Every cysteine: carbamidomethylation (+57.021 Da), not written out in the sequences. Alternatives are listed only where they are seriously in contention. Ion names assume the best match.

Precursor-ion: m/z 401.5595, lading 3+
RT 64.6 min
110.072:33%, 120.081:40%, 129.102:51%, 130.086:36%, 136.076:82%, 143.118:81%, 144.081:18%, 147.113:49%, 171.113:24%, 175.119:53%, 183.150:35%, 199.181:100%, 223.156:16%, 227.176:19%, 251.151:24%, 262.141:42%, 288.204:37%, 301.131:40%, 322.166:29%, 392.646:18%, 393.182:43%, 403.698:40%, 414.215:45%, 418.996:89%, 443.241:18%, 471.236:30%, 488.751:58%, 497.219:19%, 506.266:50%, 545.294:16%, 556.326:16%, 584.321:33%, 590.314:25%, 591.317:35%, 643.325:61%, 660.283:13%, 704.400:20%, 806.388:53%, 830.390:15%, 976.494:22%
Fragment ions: y1 +K 147.113; y2 +D 262.141; y3 +M 393.182; y4 +I 506.266; y5 +H 643.325; y5 2+ 322.166; y6 +Y 806.388; y6 2+ 403.698; y8 +GL 976.494; y8 2+ 488.751; y9 2+ +L 545.294; b2 +LL 227.176; y1-H2O 129.102; y1-NH3 130.086; a2 199.181; internal LG-CO 143.118; internal LG 171.113; internal HI-CO 223.156; internal HI 251.151; internal YH 301.131; internal LYH 414.215; internal GLYH 471.236; internal HIMD 497.219; immonium H 110.072; immonium Y 136.076
Proposed sequence: LLGLYHIMDK
Confidence: 0.99
Modified residues: none
Error: +3.1 ppm
Share of listed intensity explained: 70%
Backbone bonds with an ion: 8 of 9
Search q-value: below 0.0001
Measured neutral mass: 1201.657 Da
Order not fixed by the main ion series: G3-L4

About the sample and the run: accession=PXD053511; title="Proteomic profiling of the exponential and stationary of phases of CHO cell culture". The sample under study is from Cricetulus griseus. Sample details: strain: CHO-K1GS (non-antibody producing); material: cell pellet; medium: CD FortiCHO with 4 mM L-glutamine; treatment: cycloheximide before harvest; dose: 100 µg/ml for 5 min; time: 96 h (exponential phase). Digestion: trypsin. MS2 spectra: HCD, acquired on Orbitrap Eclipse.